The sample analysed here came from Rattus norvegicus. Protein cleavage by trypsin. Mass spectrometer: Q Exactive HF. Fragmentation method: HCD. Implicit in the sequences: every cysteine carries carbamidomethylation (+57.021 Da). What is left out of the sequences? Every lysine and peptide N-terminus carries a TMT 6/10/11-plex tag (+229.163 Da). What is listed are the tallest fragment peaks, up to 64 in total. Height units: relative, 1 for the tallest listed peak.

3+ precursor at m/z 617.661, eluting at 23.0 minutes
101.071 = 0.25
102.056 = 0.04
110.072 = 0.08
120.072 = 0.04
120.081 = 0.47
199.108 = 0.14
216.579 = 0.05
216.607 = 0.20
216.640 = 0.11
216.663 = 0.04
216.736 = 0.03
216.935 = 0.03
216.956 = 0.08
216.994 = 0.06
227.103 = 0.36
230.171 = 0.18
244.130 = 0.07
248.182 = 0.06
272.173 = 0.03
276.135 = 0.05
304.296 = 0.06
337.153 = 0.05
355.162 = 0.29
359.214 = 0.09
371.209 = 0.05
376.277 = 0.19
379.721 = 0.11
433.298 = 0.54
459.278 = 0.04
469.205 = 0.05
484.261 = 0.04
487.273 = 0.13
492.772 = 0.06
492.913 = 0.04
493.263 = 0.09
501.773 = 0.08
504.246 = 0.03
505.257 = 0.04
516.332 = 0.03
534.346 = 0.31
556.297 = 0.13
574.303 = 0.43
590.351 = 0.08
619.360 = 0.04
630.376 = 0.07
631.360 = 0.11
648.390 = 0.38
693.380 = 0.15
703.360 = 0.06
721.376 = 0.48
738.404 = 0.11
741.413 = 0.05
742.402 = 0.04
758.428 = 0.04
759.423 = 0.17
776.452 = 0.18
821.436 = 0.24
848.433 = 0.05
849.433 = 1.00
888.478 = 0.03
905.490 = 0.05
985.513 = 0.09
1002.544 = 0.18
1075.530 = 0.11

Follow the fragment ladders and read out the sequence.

The precursor ion (m/z 617.661, charge 3+) has a neutral mass of 1849.961 Da.

y ladder, starting at 19.018 for water plus a proton, read from the C-terminus:
y1 376.277: +357.259 = K(+229.16)
y2 433.298: +57.021 = G
y3 534.346: +101.048 = T
y4 648.390: +114.044 = N
y5 776.452: +128.062 = Q
y6 905.490: +129.038 = E
y7 1002.544: +97.054 = P
Delta mass, final y ion to intact peptide (MH+): 848.42 = an open gap

b series | from N-terminus | start H+ (1.007):
b1 359.214: +358.207 = E with the terminal +229.16
b2 487.273: +128.059 = Q
b3 574.303: +87.030 = S
b4 721.376: +147.073 = F
b5 849.433: +128.057 = Q
b7 1075.530: +226.097 = tentatively E + P, order unknown

Sequence matched: EQSFQPEQNTGK (theoretical mass 1849.958 Da).

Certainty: almost certain, 99%
Interpreted peaks:
849.433: b5
433.298: y2
721.376: b4
120.081: imm F
574.303: b3
648.390: y4
227.103: int PE
534.346: y3
355.162: int QPE
101.071: imm Q
821.436: a5
376.277: y1
776.452: y5
1002.544: y7
230.171: intact tag
759.423: y5-NH3
693.380: a4
199.108: int PE-CO
556.297: b3-H2O
487.273: b2
379.721: y5-H2O++
631.360: y4-NH3
1075.530: b7
493.263: y7-NH3++
985.513: y7-NH3
359.214: b1
501.773: y7++
630.376: y4-H2O
703.360: b4-H2O
492.772: y7-H2O++
905.490: y6
276.135: int FQ
337.153: int QPE-H2O
469.205: int PEQN
102.056: imm E
459.278: a2
516.332: y3-H2O